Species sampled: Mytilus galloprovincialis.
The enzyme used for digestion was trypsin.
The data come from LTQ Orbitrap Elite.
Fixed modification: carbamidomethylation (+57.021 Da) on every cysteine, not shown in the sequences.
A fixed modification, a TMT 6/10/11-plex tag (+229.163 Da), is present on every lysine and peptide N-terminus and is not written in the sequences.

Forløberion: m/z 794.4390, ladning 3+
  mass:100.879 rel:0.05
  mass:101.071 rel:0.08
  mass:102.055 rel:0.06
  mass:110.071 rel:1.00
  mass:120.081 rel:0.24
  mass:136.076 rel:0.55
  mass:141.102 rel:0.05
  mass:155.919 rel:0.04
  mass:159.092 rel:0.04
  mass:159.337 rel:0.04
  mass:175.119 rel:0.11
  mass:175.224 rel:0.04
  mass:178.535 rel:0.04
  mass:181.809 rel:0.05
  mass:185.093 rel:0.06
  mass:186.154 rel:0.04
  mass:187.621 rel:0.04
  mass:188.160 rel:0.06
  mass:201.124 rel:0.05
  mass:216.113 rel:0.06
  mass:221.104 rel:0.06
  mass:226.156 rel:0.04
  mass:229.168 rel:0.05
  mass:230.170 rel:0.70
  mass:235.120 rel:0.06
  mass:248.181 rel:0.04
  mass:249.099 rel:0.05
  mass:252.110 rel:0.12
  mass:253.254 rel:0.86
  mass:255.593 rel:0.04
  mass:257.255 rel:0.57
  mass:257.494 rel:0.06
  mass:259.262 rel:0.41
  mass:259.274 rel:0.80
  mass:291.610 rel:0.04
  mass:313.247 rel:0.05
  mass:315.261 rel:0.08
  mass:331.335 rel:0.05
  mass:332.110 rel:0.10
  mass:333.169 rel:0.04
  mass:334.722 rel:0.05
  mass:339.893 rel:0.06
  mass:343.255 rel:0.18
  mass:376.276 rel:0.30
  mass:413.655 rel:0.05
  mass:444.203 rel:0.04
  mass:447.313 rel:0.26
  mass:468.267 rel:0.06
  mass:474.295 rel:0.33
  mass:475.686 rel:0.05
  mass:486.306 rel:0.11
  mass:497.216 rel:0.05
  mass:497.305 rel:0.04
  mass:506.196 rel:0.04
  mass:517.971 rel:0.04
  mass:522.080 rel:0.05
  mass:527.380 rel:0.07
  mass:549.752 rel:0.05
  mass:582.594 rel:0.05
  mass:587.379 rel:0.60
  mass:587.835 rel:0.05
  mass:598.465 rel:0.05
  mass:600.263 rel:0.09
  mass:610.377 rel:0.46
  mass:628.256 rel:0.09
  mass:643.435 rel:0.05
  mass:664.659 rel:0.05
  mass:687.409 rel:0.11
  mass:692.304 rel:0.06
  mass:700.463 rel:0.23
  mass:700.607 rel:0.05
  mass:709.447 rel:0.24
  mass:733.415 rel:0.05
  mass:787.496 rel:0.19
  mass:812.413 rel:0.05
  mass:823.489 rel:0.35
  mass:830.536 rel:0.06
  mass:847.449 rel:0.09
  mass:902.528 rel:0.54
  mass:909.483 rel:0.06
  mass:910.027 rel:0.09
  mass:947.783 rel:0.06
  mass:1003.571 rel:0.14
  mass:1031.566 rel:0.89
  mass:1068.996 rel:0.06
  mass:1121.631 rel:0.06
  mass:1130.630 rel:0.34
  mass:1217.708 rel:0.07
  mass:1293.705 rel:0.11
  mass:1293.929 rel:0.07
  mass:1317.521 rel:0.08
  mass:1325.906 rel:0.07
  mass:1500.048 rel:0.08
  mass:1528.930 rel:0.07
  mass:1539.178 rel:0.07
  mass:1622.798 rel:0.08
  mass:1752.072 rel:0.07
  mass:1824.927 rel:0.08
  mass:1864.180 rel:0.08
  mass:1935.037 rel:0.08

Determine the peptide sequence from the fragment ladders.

A neutral mass of 2380.295 Da follows from the precursor at m/z 794.4390 with charge 3+.

y series, read from the C-terminus, beginning at water plus a proton (19.018):
y1 376.276: +357.258 = K(+229.16)
y2 447.313: +71.037 = A
y3 610.377: +163.064 = Y
y4 709.447: +99.070 = V
y5 823.489: +114.042 = N
The whole peptide (MH+) lies 1557.81 above the last y ion, matching an unread stretch

We read the b series from the N-terminus, starting from a proton (1.007):
b1 343.255: +342.248 = L/I with the terminal +229.16
b2 474.295: +131.040 = M
b3 587.379: +113.084 = L/I
b4 700.463: +113.084 = L/I
b5 787.496: +87.033 = S
b6 902.528: +115.032 = D
b7 1031.566: +129.038 = E
b8 1130.630: +99.064 = V
b9 1293.705: +163.075 = Y

Between the cleavages of b 1293.705 and y 823.489, by the precursor mass: 265.12 = a gap (could be H + Q, in either order)

What the steps support is LMLLSDEVY[gap 265.12]NVYAK; they leave the rest open. Any L could be I.

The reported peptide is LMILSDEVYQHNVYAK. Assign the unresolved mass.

265.12: QH, 265.117 by calculation
Its calculated mass is 2380.287 Da, and the precursor gives 2380.295.

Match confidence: confident
Assignments:
  110.071 immonium H
  1031.566 b7
  230.170 tag ion
  587.379 b3
  136.076 immonium Y
  902.528 b6
  610.377 y3
  823.489 y5
  1130.630 b8
  474.295 b2
  376.276 y1
  447.313 y2
  709.447 y4
  700.463 b4
  787.496 b5
  343.255 b1
  1003.571 a7
  252.110 HN internal
  1293.705 b9
  332.110 SDE internal
  101.071 immonium Q
  315.261 a1
  102.055 immonium E
  201.124 LS internal